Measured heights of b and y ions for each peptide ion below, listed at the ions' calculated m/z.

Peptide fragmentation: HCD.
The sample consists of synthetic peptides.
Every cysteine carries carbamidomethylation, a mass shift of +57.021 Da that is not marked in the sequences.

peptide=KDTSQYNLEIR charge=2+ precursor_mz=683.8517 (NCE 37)
    175.12=601 (y1)
    244.13=312 (b2)
    288.20=999 (y2)
    345.18=94 (b3)
    404.22=9 (y6^2)
    417.25=173 (y3)
    432.21=22 (b4)
    475.73=6 (b8^2)
    530.33=174 (y4)
    560.27=29 (b5)
    644.37=359 (y5)
    723.33=27 (b6)
    807.44=635 (y6)
    837.37=31 (b7)
    935.49=310 (y7)
    950.46=22 (b8)
    1022.53=468 (y8)
    1123.57=594 (y9)
    1192.58=5 (b10)
    1238.60=628 (y10)

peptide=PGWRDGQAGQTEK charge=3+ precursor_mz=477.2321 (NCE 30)
    147.11=136 (y1)
    155.08=57 (b2)
    249.13=13 (b4^2)
    276.16=47 (y2)
    306.65=77 (b5^2)
    317.16=5 (y6^2)
    335.16=5 (b6^2)
    341.16=5 (b3)
    377.20=72 (y3)
    399.19=93 (b7^2)
    434.71=43 (b8^2)
    463.22=34 (b9^2)
    505.26=7 (y4)
    527.25=101 (b10^2)
    545.27=34 (y10^2)
    562.28=109 (y5)
    577.77=32 (b11^2)
    612.29=24 (b5)
    633.32=127 (y6)
    638.31=214 (y11^2)
    642.29=32 (b12^2)
    666.82=999 (y12^2)
    669.31=30 (b6)
    761.38=5 (y7)
    797.37=48 (b7)
    818.40=40 (y8)
    868.41=32 (b8)
    925.43=36 (b9)
    933.43=15 (y9)
    1053.49=20 (b10)

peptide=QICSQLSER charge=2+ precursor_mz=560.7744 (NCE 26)
    175.12=110 (y1)
    242.15=179 (b2)
    304.16=68 (y2)
    391.19=408 (y3)
    402.18=52 (b3)
    440.20=298 (y7^2)
    496.75=14 (y8^2)
    504.28=332 (y4)
    632.34=225 (y5)
    719.37=554 (y6)
    730.36=62 (b6)
    879.40=999 (y7)
    992.48=63 (y8)

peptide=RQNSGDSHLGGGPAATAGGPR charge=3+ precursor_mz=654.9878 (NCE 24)
    386.21=49 (y4)
    399.21=155 (b3)
    399.22=155 (y9^2)
    441.69=999 (b8^2)
    457.25=47 (y5)
    484.75=86 (y12^2)
    498.24=926 (b9^2)
    526.75=354 (b10^2)
    541.29=204 (y13^2)
    555.26=254 (b11^2)
    558.30=137 (y6)
    583.77=555 (b12^2)
    609.82=82 (y14^2)
    629.34=72 (y7)
    653.34=812 (y15^2)
    658.29=529 (b6)
    667.81=81 (b14^2)
    700.37=34 (y8)
    703.33=108 (b15^2)
    745.32=138 (b7)
    753.86=27 (b16^2)
    789.37=26 (b17^2)
    797.43=300 (y9)
    846.40=26 (b19^2)
    854.45=141 (y10)
    882.38=244 (b8)
    903.93=39 (y20^2)
    911.47=230 (y11)
    968.49=925 (y12)
    1081.57=221 (y13)
    1166.53=36 (b12)

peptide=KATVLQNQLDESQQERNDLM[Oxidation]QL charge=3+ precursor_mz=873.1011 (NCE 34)
    132.10=306 (y1)
    200.14=280 (b2)
    260.16=702 (y2)
    301.19=313 (b3)
    378.22=175 (b7^2)
    400.26=769 (b4)
    407.20=484 (y3)
    442.25=245 (b8^2)
    513.34=592 (b5)
    556.31=128 (b10^2)
    641.40=640 (b6)
    755.44=283 (b7)
    883.50=498 (b8)
    905.45=144 (y7)
    996.58=289 (b9)
    1034.49=178 (y8)
    1049.51=999 (b18^2)
    1106.05=451 (b19^2)
    1111.61=424 (b10)
    1162.55=117 (y9)

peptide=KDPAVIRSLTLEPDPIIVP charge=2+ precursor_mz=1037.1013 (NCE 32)
    116.07=226 (y1)
    215.14=224 (y2)
    244.13=299 (b2)
    662.39=265 (b12^2)
    768.43=610 (b14^2)
    816.95=688 (b15^2)
    873.49=999 (b16^2)
    930.04=580 (b17^2)
    979.57=266 (b18^2)
    1081.64=110 (b10)
    1194.72=198 (b11)
    1293.73=134 (y12)
    1323.76=532 (b12)
    1535.84=463 (b14)

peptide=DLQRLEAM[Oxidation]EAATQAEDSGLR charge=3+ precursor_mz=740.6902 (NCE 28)
    175.12=70 (y1)
    229.12=73 (b2)
    288.20=23 (y2)
    345.22=82 (y3)
    357.18=24 (b3)
    413.72=80 (b7^2)
    432.26=233 (y4)
    438.21=70 (y8^2)
    487.24=377 (b8^2)
    488.74=137 (y9^2)
    513.28=72 (b4)
    524.26=17 (y10^2)
    547.28=248 (y5)
    551.76=838 (b9^2)
    587.28=499 (b10^2)
    622.80=172 (b11^2)
    624.30=22 (y12^2)
    626.36=102 (b5)
    673.32=190 (b12^2)
    676.33=597 (y6)
    737.35=33 (b13^2)
    747.36=999 (y7)
    755.40=311 (b6)
    772.87=128 (b14^2)
    826.44=262 (b7)
    875.42=442 (y8)
    932.45=19 (y17^2)
    973.48=181 (b8)
    976.47=541 (y9)
    996.48=41 (y18^2)
    1047.51=400 (y10)
    1102.52=185 (b9)
    1118.54=61 (y11)
    1173.56=180 (b10)
    1244.59=206 (b11)
    1247.59=44 (y12)
    1345.64=62 (b12)

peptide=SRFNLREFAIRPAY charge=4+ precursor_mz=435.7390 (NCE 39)
    182.08=999 (y1)
    244.14=75 (b2)
    253.12=114 (y2)
    310.18=114 (y5^2)
    350.17=80 (y3)
    387.72=205 (b6^2)
    452.24=411 (b7^2)
    464.26=257 (b11^3)
    496.61=193 (b12^3)
    506.27=459 (y4)
    520.29=139 (b13^3)
    525.78=146 (b8^2)
    561.30=292 (b9^2)
    561.81=182 (y9^2)
    617.84=110 (b10^2)
    618.34=131 (b5)
    618.35=131 (y10^2)
    619.36=299 (y5)

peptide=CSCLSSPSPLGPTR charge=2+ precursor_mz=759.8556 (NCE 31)
    175.12=157 (y1)
    248.07=159 (b2)
    408.10=389 (b3)
    430.24=140 (y4)
    640.38=210 (y6)
    824.46=999 (y8)
    911.49=546 (y9)
    998.53=904 (y10)
    1111.61=226 (y11)
    1271.64=83 (y12)

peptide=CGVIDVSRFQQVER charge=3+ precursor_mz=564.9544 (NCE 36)
    175.12=296 (y1)
    218.06=534 (b2)
    304.16=30 (y2)
    317.13=479 (b3)
    403.23=28 (y3)
    481.76=30 (y7^2)
    525.28=152 (y8^2)
    531.29=45 (y4)
    574.81=817 (y9^2)
    632.33=842 (y10^2)
    659.35=72 (y5)
    688.87=999 (y11^2)
    738.40=371 (y12^2)
    766.91=410 (y13^2)
    806.42=125 (y6)

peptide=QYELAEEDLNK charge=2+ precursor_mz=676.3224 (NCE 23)
    147.11=52 (y1)
    261.16=191 (y2)
    292.13=245 (b2)
    374.24=90 (y3)
    421.17=200 (b3)
    466.24=62 (y8^2)
    530.76=46 (y9^2)
    534.26=56 (b4)
    605.29=47 (b5)
    612.29=23 (y10^2)
    618.31=296 (y5)
    734.34=28 (b6)
    747.35=672 (y6)
    818.39=999 (y7)
    931.47=452 (y8)
    978.41=27 (b8)
    1060.52=424 (y9)
    1091.49=11 (b9)
    1205.53=9 (b10)
    1223.58=57 (y10)